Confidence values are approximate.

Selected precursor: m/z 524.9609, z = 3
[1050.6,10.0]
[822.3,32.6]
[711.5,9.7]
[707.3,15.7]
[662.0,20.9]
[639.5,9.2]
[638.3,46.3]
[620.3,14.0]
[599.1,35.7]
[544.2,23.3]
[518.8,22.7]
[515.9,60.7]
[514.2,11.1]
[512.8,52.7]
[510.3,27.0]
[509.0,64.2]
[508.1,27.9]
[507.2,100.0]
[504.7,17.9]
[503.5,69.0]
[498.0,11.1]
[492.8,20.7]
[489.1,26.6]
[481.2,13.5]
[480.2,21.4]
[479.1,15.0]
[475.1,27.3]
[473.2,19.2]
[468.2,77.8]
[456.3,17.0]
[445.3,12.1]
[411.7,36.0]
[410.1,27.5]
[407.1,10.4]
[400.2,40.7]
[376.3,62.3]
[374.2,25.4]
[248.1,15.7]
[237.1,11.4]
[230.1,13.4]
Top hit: (tmt)-SGK(ac)YDLDFK(tmt)
Estimated probability: 99%
Mass error: +0.5 ppm; Share of listed intensity explained: 32%; Bond coverage: 7 of 8; Species: Homo sapiens; Precursor neutral mass: 1571.861 Da; Order not fixed by the main ion series: S1-G2
Fragment ions:
[1050.6,10.0] (b7)
[822.3,32.6] (b5)
[711.5,9.7] (unknown)
[707.3,15.7] (b4)
[662.0,20.9] (unknown)
[639.5,9.2] (y3 M+1)
[638.3,46.3] (y3)
[620.3,14.0] (unknown)
[599.1,35.7] (b8^2)
[544.2,23.3] (b3)
[518.8,22.7] (unknown)
[515.9,60.7] (unknown)
[514.2,11.1] (unknown)
[512.8,52.7] (unknown)
[510.3,27.0] (unknown)
[509.0,64.2] (unknown)
[508.1,27.9] (unknown)
[507.2,100.0] (unknown)
[504.7,17.9] (unknown)
[503.5,69.0] (unknown)
[498.0,11.1] (unknown)
[492.8,20.7] (unknown)
[489.1,26.6] (unknown)
[481.2,13.5] (unknown)
[480.2,21.4] (unknown)
[479.1,15.0] (unknown)
[475.1,27.3] (unknown)
[473.2,19.2] (unknown)
[468.2,77.8] (b6^2)
[456.3,17.0] (unknown)
[445.3,12.1] (unknown)
[411.7,36.0] (b5^2)
[410.1,27.5] (unknown)
[407.1,10.4] (unknown)
[400.2,40.7] (unknown)
[376.3,62.3] (y1 or y4^2)
[374.2,25.4] (b2)
[248.1,15.7] (unknown)
[237.1,11.4] (unknown)
[230.1,13.4] (unknown)

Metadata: The sample material stems from Homo sapiens. Experimental condition: material: cells; health: high grade serous ovarian cancer; extract: acetyl-lysine peptide enrichment (acetylome); multiplexed conditions: cell line pairs (platinum-sensitive and resistant), carboplatin 8 h, 24 h or vehicle, plus bridge channel. The peptides result from digestion with trypsin. Instrument used: Orbitrap Fusion. Fragmentation used: CID. MS2 resolution: low (0.5 m/z tolerance).